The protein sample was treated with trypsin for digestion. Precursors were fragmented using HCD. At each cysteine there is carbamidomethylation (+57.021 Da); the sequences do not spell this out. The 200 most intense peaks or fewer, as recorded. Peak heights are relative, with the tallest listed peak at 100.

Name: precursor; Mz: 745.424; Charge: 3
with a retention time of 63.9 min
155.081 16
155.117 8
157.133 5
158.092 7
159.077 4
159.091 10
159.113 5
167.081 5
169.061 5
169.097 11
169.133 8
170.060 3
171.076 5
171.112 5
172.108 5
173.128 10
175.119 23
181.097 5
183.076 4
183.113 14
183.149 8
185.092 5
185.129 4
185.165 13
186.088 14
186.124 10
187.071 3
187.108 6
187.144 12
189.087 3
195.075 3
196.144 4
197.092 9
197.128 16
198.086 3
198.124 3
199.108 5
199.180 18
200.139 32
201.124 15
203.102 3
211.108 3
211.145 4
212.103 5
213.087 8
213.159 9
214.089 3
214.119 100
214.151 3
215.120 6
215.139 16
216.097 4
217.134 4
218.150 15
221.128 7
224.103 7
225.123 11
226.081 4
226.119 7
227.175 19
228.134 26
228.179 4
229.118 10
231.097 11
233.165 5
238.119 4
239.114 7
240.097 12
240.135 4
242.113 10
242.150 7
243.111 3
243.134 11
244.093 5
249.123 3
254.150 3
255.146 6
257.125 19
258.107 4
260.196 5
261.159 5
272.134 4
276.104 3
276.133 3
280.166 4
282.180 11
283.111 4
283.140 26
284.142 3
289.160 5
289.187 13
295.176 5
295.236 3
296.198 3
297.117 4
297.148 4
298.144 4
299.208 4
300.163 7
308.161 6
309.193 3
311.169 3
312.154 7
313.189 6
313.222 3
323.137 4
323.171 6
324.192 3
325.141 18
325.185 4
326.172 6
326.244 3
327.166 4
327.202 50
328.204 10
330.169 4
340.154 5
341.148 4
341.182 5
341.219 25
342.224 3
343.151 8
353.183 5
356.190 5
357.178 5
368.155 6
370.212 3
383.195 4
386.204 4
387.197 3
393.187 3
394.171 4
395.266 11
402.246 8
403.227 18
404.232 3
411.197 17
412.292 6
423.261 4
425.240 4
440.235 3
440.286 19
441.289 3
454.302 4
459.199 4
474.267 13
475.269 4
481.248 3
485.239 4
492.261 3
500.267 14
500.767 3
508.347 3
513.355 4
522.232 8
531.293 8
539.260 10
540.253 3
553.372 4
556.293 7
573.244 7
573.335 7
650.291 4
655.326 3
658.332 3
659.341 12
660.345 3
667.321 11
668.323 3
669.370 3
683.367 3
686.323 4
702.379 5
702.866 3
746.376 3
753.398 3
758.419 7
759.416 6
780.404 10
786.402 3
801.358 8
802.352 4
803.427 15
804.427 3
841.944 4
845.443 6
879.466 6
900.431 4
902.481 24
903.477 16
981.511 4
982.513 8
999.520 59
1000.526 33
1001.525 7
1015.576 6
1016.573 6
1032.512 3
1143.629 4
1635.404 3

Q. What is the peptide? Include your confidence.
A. VNILLPGQQQQLVTEVANAAK, 99%

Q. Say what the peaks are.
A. 186.124 [a2] | 197.092 [b2-NH3] | 200.139 [y2-H2O] | 201.124 [y2-NH3] | 214.119 [b2] | 215.120 [b2 isotope] | 218.150 [y2] | 257.125 [int. ANA] | 283.140 [int. PGQ] | 284.142 [int. PGQ isotope] | 289.187 [y3] | 299.208 [a3] | 309.193 [b3-H2O] | 327.202 [b3] | 328.204 [b3 isotope] | 341.219 [int. NIL] | 342.224 [int. NIL isotope] | 356.190 [int. VANA] | 386.204 [y4-NH3] | 403.227 [y4] | 404.232 [y4 isotope] | 411.197 [int. PGQQ] | 412.292 [a4] | 423.261 [b4-NH3] | 440.286 [b4] | 441.289 [b4 isotope] | 454.302 [int. NILL] | 474.267 [y5] | 475.269 [y5 isotope] | 539.260 [int. PGQQQ] | 553.372 [b5] | 573.335 [y6] | 702.379 [y7] | 786.402 [y8-NH3] | 803.427 [y8] | 804.427 [y8 isotope] | 1015.576 [y10] | 1016.573 [y10 isotope] | 1143.629 [y11]

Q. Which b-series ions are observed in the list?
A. b2, b3, b4 and b5.

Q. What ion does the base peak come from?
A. The ion b2 gives the peak at m/z 214.119; it corresponds to the first 2 residues (VN), charge 1+.